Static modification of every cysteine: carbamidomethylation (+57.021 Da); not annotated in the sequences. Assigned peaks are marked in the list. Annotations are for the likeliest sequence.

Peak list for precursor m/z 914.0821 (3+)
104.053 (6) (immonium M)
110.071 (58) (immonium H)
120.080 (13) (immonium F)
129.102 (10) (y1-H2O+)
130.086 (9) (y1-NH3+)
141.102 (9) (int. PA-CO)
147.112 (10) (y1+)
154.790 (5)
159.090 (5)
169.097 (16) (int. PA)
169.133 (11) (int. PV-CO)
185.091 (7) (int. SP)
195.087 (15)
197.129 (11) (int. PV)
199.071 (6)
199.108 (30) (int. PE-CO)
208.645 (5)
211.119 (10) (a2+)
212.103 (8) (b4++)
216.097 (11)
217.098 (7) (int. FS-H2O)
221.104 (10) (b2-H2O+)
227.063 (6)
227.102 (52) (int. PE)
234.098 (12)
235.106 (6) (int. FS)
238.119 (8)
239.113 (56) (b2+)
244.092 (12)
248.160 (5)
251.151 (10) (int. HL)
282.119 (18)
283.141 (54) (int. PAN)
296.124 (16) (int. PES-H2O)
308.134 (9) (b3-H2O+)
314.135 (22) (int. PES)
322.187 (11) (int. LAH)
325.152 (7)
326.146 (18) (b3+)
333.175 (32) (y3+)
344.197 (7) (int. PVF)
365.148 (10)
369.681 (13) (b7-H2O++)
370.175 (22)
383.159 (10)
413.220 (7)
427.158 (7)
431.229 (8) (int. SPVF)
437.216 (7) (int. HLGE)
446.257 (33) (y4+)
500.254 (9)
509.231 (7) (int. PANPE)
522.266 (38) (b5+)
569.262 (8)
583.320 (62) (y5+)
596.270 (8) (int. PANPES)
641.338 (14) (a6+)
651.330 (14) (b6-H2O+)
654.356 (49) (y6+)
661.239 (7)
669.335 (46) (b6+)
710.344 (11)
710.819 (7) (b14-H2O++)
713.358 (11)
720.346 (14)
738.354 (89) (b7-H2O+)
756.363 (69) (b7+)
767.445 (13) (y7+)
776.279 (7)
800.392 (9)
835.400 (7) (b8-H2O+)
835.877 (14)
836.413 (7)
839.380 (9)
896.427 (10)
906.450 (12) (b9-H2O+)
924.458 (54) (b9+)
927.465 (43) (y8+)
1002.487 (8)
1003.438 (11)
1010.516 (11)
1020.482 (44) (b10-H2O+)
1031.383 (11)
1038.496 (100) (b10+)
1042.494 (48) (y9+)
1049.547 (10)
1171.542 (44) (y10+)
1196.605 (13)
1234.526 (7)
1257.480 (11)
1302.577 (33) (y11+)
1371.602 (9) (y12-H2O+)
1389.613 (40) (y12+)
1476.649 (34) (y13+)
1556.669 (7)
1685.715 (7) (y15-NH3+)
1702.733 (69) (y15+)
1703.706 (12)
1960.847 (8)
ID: HTSPVFSPANPESSMEDCLAHLGEK
Probability: 0.99
Molecular formula: C116H178N32O41S2
Monoisotopic mass: 2739.2269 Da
Precursor mass error: -0.9 ppm
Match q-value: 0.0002
Order not fixed by the main ion series: H1-T2, P8-A9, P11-E12, G23-E24

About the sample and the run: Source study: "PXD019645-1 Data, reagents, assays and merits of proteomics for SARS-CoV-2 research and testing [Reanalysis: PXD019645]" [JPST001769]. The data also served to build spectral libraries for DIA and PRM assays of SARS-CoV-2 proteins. The proteins were cleaved with trypsin. The data come from Orbitrap Fusion Lumos.